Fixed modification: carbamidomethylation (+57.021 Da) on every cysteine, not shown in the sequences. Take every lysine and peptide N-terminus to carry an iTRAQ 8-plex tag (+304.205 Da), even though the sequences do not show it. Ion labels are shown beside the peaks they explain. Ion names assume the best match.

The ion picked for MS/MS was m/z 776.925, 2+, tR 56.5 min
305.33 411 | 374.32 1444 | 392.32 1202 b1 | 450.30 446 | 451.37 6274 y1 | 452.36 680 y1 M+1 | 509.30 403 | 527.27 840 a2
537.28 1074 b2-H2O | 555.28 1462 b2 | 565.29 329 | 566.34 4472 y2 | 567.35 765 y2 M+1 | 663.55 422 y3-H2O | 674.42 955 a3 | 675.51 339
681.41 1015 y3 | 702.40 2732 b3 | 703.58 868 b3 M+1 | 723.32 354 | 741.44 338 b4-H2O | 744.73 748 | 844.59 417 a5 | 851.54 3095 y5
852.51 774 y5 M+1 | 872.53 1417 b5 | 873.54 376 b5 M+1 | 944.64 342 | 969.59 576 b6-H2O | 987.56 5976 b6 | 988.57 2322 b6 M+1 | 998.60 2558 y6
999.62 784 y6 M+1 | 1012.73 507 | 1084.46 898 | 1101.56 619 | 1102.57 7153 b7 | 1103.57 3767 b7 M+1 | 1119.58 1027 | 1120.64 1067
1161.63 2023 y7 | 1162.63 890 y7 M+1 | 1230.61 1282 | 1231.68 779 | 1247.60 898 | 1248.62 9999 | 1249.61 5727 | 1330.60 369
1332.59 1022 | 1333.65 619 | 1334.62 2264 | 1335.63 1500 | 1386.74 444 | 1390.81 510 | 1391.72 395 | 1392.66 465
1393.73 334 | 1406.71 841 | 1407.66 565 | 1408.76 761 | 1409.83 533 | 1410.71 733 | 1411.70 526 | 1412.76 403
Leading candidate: SYFGLDDK 99%
Modified residues: only the fixed ones
Chemical formula: C57[13C]14H109N15[15N]2O21
Monoisotopic mass: 1551.8394 Da
Share of listed intensity explained: 58%
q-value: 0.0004
Source protein: Interferon gamma inducible protein, isoform CRA_a (Ifi47, A6HDU9)
Measured neutral mass: 1551.835 Da

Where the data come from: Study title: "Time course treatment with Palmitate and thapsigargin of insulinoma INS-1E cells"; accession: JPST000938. Sample organism: Rattus rattus. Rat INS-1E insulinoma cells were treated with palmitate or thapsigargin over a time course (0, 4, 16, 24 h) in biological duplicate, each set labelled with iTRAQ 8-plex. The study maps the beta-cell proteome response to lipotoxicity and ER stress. The sample: material: INS-1E insulinoma cells; strain: INS-1E. Protease: trypsin. The instrument in this experiment was LTQ Orbitrap Velos; ions were fragmented by CID. Expect fragment mass errors of up to 0.5 m/z.